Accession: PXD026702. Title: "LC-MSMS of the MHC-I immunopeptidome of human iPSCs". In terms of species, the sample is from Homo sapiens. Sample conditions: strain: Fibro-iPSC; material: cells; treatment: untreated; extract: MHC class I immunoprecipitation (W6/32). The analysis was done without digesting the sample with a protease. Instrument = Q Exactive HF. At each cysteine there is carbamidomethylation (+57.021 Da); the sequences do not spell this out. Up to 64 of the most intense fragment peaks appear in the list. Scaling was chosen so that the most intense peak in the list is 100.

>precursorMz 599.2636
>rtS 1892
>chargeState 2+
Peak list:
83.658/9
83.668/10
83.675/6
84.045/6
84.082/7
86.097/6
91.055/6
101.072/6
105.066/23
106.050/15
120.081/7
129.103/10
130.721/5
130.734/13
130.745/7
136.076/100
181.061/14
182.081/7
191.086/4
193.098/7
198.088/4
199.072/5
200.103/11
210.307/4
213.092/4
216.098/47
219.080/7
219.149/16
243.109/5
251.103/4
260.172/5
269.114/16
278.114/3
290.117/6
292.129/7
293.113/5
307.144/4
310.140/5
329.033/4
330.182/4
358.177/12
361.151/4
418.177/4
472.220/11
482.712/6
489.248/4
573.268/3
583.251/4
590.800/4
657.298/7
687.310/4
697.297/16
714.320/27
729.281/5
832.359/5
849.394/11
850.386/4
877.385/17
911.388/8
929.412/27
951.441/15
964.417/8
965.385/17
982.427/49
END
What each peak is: 106.050 -> y1; 269.114 -> y2; 982.427 -> y9; 216.098 -> b2; 573.268 -> b5; 687.310 -> b6; 929.412 -> b9; 251.103 -> y2-H2O; 964.417 -> y9-H2O; 198.088 -> b2-H2O; 199.072 -> b2-NH3; 243.109 -> int. NQ; 278.114 -> int. YN; 358.177 -> int. PPY; 472.220 -> int. PPYN; 657.298 -> int. PPYNQG; 84.045 -> immonium Q-NH3; 101.072 -> immonium Q; 136.076 -> immonium Y
Best hit: SQPPYNQGGYS
Match confidence: very high
Close rivals: none
Mods: none | Mass error: +2.4 ppm | Backbone bonds with an ion: 5 of 10 | Protein: Heterogeneous nuclear ribonucleoprotein U-like protein 1 (HNRNPUL1, Q9BUJ2) | Residues: 758-768 | Organism: Homo sapiens